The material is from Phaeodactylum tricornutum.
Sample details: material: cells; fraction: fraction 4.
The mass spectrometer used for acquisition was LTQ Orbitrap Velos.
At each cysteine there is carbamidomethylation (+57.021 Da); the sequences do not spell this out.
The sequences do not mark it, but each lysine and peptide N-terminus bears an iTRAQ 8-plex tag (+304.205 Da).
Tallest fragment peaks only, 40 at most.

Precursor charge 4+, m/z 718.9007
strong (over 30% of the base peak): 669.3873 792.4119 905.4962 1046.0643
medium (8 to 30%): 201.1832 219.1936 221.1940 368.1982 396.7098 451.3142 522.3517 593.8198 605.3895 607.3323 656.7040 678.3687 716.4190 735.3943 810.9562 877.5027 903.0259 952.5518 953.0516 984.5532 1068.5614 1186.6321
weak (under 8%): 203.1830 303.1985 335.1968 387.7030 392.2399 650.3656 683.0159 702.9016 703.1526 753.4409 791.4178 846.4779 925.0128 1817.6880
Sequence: SGTGAGGIPAKDALGNDIM[Oxidation]AK (prob. 99%)
PTMs: oxidation on M19; Elemental formula: C102[13C]21H210N33[15N]3O39S; Monoisotopic mass: 2871.5892 Da; Mass error: -5.4 ppm; Neutral mass: 2871.574 Da
Explained peaks: 303.1985 [y3-CH4SO++]; 335.1968 [y3++]; 392.2399 [b1]; 451.3142 [y1]; 522.3517 [y2]; 605.3895 [y3-CH4SO]; 607.3323 [b4]; 650.3656 [a5]; 656.7040 [y13+++]; 669.3873 [y3]; 678.3687 [b5]; 702.9016 [parent-CH4SO++++]; 703.1526 [parent-CH4SO++++ isotope]; 716.4190 [internal PAKD]; 735.3943 [b6]; 753.4409 [b11++]; 792.4119 [b7]; 810.9562 [b12++]; 846.4779 [b13++]; 877.5027 [a8]; 903.0259 [b14++]; 905.4962 [b8]; 952.5518 [y13-CH4SO++]; 953.0516 [y13-CH4SO++ isotope]; 984.5532 [y13++]; 1046.0643 [b17++]; 1068.5614 [y7]